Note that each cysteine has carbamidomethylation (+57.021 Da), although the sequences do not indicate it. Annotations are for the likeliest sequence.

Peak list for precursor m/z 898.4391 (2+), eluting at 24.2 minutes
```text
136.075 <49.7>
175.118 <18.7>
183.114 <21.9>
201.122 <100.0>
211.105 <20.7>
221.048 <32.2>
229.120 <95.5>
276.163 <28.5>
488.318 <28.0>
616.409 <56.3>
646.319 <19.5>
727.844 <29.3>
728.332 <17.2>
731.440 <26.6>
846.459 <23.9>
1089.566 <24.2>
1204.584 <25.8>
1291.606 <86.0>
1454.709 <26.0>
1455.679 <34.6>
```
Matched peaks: 175.118 = y1 +R; 276.163 = y2 +T; 488.318 = y4 +VI; 616.409 = y5 +K; 731.440 = y6 +D; 846.459 = y7 +D; 1089.566 = y9 +NE; 1204.584 = y10 +D; 1291.606 = y11 +S; 646.319 = y11^2+; 727.844 = y12^2+ +Y; 229.120 = b2 +EV; 211.105 = b2-H2O; 201.122 = a2; 136.075 = immonium Y
Candidate: EVLYSDNEDDKVITR
Match confidence: confident, 99%
PTMs: none | Elemental formula: C76H122N20O30 | Matched intensity: 83% | Cleavages seen: 11 of 14 | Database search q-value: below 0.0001 | From protein: Valine--tRNA ligase (valS, Q97S45) | Protein positions: 658-672 | Taxon: Streptococcus pneumoniae

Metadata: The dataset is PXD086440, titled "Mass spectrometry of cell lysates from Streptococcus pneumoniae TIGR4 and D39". Species listed for the study: Streptococcus pneumoniae TIGR4 and Streptococcus pneumoniae D39. Cell lysates of Streptococcus pneumoniae strains TIGR4, a TIGR4 prp deletion mutant and D39 were fractionated by size-exclusion chromatography to identify an unknown protease. Protein bands from SDS-PAGE of the collected fractions were excised and identified by LC-MS/MS. Filtered lysates separated on Superdex 75 SEC; fractions 4-5 concentrated (10 kDa cutoff), run on 12% SDS-PAGE, Coomassie-stained bands excised and trypsin-digested; LC-MS/MS on Q Exactive HF. Recorded for this sample: strain: TIGR4; genotype: wild type; material: cell lysate; extract: size-exclusion fractions 4-5, >10 kDa, SDS-PAGE band. Digestion of the proteins employed trypsin. Source instrument: Q Exactive HF.